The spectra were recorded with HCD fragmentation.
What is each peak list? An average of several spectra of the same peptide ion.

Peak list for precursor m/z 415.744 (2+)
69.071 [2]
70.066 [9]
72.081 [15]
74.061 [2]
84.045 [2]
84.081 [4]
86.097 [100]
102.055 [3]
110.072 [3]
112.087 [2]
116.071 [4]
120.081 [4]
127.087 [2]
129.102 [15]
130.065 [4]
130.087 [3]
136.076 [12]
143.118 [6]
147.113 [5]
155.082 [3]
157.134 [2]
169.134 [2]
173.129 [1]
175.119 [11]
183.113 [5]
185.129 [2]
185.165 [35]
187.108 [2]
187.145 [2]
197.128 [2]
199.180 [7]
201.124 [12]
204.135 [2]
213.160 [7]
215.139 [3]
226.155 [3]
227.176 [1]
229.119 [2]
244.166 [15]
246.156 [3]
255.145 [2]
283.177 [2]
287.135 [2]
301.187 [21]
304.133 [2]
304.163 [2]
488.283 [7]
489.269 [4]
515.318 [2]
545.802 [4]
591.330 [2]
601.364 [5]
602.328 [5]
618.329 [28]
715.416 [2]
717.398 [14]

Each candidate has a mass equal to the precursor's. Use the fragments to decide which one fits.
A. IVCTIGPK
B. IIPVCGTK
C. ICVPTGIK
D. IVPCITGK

A, namely IVCTIGPK.

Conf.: firm
Identified fragments:
86.10 → imm. L/I
185.17 → a2
618.33 → y6
301.19 → y3
72.08 → imm. V
129.10 → y1-H2O
244.17 → y2
717.40 → y7
70.07 → imm. P
213.16 → b2
147.11 → y1
84.08 → imm. K-NH3
215.14 → internal-TI
226.16 → y2-H2O
155.08 → internal-GP
130.09 → y1-NH3
127.09 → internal-GP-CO
515.32 → y5
283.18 → y3-H2O
74.06 → imm. T
304.13 → internal-VCT
187.15 → internal-TI-CO
197.13 → internal-TI-H2O